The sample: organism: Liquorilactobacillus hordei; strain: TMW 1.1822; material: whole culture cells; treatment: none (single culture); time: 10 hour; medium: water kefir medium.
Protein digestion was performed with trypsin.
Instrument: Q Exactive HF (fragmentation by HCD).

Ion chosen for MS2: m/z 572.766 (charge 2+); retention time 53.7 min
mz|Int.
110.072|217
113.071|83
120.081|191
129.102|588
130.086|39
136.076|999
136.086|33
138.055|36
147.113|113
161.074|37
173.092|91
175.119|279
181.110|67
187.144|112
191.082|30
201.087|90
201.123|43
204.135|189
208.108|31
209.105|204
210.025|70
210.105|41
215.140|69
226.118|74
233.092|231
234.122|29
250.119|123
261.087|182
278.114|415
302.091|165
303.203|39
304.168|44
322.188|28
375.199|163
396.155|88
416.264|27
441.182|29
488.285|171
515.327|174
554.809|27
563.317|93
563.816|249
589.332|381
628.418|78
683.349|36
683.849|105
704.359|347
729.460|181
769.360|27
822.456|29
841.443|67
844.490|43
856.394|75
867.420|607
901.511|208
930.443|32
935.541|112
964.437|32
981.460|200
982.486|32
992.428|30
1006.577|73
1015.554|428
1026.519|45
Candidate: YNYDTLAER
Chance of being right: 0.99
Competing matches: none found
Modifications: none
Monoisotopic mass: 1143.5197 Da
Intensity explained: 47%
Protein's organism: Liquorilactobacillus hordei
Annotated peaks:
175.119: y1
375.199: y3
488.285: y4
589.332: y5
704.359: y6
867.420: y7
981.460: y8
278.114: b2
441.182: b3
964.437: y8-NH3
261.087: b2-NH3
250.119: a2
173.092: AE-CO internal
187.144: TL-CO internal
201.087: AE internal
215.140: TL internal
136.076: Y immonium
Probably co-isolated: KNGDTLGGIIR, charge 2, m/z 572.33; its peaks: y5 515.327, y6 628.418, y7 729.460, y8 844.490, y9 901.511, y10 1015.554